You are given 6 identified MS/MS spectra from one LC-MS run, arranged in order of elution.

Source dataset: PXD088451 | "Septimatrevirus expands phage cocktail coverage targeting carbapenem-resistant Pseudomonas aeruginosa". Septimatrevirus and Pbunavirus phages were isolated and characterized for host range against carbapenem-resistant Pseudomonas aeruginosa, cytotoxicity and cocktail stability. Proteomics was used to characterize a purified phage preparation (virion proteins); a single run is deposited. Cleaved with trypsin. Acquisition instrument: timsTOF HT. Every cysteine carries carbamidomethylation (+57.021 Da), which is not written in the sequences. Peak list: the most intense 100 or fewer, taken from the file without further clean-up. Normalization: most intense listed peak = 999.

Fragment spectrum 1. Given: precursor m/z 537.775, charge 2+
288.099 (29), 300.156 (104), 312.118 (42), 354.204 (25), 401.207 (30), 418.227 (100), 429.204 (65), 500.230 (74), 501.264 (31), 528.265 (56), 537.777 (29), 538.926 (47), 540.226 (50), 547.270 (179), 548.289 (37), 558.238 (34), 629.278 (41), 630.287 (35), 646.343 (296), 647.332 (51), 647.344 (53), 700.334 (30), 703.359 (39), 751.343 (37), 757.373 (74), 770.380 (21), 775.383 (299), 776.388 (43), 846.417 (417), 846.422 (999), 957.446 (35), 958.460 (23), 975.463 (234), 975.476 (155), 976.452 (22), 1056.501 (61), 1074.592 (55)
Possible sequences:
1. VEAEVEAEAK (confidence 0.99)
Mods: none | Monoisotopic mass: 1073.5241 Da
Labelled peaks:
300.156,b3+
401.207,y4-NH3+
418.227,y4+
429.204,b4+
528.265,b5+
547.270,y5+
646.343,y6+
647.344,y6+ isotope
757.373,y7-H2O+
775.383,y7+
776.388,y7+ isotope
846.422,y8+
957.446,y9-H2O+
975.463,y9+

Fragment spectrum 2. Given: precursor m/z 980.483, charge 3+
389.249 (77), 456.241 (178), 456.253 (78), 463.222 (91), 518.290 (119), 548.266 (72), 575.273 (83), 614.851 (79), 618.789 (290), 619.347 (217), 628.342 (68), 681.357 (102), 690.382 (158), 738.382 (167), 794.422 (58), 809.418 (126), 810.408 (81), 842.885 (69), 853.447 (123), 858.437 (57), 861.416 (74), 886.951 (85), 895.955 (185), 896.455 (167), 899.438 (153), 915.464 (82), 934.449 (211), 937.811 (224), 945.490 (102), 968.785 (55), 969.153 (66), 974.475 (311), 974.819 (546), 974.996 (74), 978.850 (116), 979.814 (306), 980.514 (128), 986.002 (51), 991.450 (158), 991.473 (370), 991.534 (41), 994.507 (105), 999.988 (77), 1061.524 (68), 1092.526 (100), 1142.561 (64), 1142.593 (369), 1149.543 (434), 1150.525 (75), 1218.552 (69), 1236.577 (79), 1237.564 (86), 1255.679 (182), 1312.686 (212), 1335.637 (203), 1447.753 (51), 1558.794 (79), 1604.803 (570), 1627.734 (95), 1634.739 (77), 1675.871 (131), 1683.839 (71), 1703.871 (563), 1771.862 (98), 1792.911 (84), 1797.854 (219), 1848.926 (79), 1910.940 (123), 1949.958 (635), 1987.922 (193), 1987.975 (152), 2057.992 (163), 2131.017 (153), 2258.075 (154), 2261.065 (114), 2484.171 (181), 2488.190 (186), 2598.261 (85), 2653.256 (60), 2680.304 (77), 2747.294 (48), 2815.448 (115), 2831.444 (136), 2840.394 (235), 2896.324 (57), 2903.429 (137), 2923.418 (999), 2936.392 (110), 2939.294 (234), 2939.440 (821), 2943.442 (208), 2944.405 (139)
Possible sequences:
1. LEVNPQQGYILGYEVSGTGDEATETLR (confidence 0.99)
Mods: none | Monoisotopic mass: 2938.4196 Da
Labelled peaks:
389.249,y3+
456.241,b4+
463.222,internal-LGYE
518.290,y4+
575.273,y11++
618.789,y12++
619.347,y5+
681.357,b6+
690.382,y6+
809.418,b7+
842.885,y16++
899.438,y17++
934.449,y8+
974.475,precursor-H2O+++
974.819,precursor-H2O+++ isotope
991.473,y9+
1092.526,y10+
1142.593,b10+
1149.543,y11+
1218.552,y12-H2O+
1236.577,y12+
1255.679,b11+
1312.686,b12+
1335.637,y13+
1604.803,b14+
1627.734,y15+
1675.871,a15+
1703.871,b15+
1797.854,y17+
1910.940,y18+
1987.975,b19-H2O+
2131.017,y20+
2484.171,y23+
2598.261,y24+
2680.304,y25-NH3+
2747.294,b26-H2O+
2939.440,precursor+

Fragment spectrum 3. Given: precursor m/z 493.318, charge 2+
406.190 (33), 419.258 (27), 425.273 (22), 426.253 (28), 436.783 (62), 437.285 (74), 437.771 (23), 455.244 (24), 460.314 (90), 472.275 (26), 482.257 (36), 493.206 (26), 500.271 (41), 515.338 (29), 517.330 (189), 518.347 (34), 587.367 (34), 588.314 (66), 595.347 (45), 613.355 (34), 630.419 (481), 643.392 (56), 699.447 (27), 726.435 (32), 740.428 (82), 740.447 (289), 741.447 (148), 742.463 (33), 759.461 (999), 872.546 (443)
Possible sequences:
1. ILEIGSLLK (confidence 0.99)
Mods: none | Monoisotopic mass: 984.6219 Da
Labelled peaks:
436.783,y8++
460.314,y4+
517.330,y5+
595.347,b6-H2O+
613.355,b6+
630.419,y6+
726.435,b7+
759.461,y7+
872.546,y8+

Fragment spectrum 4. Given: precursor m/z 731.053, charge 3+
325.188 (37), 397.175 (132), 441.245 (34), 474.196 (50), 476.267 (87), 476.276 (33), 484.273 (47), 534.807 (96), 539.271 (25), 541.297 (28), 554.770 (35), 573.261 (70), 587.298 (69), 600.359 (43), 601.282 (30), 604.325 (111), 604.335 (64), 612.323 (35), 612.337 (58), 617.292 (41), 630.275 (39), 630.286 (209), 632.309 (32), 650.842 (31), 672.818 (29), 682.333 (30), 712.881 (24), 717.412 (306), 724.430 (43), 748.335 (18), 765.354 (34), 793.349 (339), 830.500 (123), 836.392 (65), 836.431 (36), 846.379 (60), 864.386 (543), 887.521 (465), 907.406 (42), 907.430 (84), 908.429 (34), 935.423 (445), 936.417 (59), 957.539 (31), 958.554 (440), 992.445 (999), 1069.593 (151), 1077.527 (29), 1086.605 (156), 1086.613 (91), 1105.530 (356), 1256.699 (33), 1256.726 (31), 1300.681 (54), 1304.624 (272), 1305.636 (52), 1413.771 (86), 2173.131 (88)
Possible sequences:
1. RDSDVGYAAGLQAGILQELSK (confidence 0.99)
Mods: none | Monoisotopic mass: 2190.1281 Da
Labelled peaks:
397.175,b7++
474.196,b4+
476.276,y4+
534.807,y10-H2O++
573.261,b5+
587.298,y5-NH3+
600.359,y11++
604.335,y5+
617.292,b12++
630.286,b6+
672.818,b14-NH3++
717.412,y6+
765.354,a7+
793.349,b7+
830.500,y7+
836.392,a8+
846.379,b8-H2O+
864.386,b8+
887.521,y8+
907.430,a9+
908.429,a9+ isotope
935.423,b9+
958.554,y9+
992.445,b10+
1069.593,y10-NH3+
1077.527,a11+
1086.613,y10+
1105.530,b11+
1256.726,y12+
1304.624,b13+
1305.636,b13+ isotope

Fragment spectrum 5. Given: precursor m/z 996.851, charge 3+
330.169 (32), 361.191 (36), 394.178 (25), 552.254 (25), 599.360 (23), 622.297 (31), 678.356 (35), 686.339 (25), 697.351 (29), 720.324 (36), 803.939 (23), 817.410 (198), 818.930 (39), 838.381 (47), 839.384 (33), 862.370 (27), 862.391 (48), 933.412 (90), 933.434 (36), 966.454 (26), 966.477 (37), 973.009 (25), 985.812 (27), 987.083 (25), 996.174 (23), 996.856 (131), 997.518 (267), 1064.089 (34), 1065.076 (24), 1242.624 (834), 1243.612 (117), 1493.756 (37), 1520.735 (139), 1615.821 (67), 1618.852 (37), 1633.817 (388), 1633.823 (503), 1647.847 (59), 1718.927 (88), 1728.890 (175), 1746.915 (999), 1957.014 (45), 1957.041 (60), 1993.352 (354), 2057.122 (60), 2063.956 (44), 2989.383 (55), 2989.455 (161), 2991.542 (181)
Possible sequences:
1. FVNTM[+15.9949]TQKPTVEQLIPLVADDDQELK (confidence 0.90)
Mods: oxidation on M5 | Monoisotopic mass: 2987.5162 Da
Labelled peaks:
361.191,b3+
678.356,y12++
817.410,b14++
838.381,b7+
839.384,b7+ isotope
862.370,y7+
933.412,y8+
966.477,b8+
1064.089,b19++
1242.624,y11+
1520.735,b13+
1615.821,b14-H2O+
1633.823,b14+
1728.890,b15-H2O+
1746.915,b15+
1957.041,b17+

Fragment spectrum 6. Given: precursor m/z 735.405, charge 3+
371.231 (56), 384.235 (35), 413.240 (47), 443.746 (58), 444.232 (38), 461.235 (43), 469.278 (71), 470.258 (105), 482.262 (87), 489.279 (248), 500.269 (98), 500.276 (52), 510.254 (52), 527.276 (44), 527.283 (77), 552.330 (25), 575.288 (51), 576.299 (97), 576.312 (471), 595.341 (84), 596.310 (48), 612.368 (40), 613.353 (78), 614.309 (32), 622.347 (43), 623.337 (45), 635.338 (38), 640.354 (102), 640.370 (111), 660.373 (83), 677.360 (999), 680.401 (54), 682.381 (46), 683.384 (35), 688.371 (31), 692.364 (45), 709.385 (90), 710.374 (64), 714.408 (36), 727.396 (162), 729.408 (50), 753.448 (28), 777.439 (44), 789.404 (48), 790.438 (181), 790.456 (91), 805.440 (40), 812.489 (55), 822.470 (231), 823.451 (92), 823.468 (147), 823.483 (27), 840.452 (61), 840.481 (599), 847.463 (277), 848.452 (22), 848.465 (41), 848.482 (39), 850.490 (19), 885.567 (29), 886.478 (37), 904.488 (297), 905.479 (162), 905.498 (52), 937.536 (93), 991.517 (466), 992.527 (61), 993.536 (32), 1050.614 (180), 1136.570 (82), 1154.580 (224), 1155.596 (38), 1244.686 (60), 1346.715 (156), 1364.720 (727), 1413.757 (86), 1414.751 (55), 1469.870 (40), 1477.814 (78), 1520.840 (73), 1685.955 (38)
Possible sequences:
1. SIGLELNIPIYSGGLTSSQVR (confidence 0.99)
Mods: none | Monoisotopic mass: 2203.1848 Da
Labelled peaks:
371.231,b4+
384.235,y3-H2O+
413.240,internal-IGLE
443.746,y9-H2O++
444.232,y9-NH3++
470.258,internal-LELN
482.262,b5-H2O+
489.279,y4+
500.269,b5+
576.312,y5+
595.341,b6-H2O+
613.353,b6+
677.360,y6+
709.385,b7-H2O+
710.374,b7-NH3+
727.396,b7+
729.408,precursor-H2O+++
790.438,y7+
812.489,a8+
822.470,b8-H2O+
823.451,b8-NH3+
823.468,b8-H2O+ isotope
840.481,b8+
847.463,y8+
848.465,y8+ isotope
886.478,y9-H2O+
904.488,y9+
905.498,y9+ isotope
937.536,b9+
991.517,y10+
992.527,y10+ isotope
993.536,y10+ 2nd isotope
1050.614,b10+
1136.570,y11-H2O+
1154.580,y11+
1346.715,y13-H2O+
1364.720,y13+
1477.814,y14+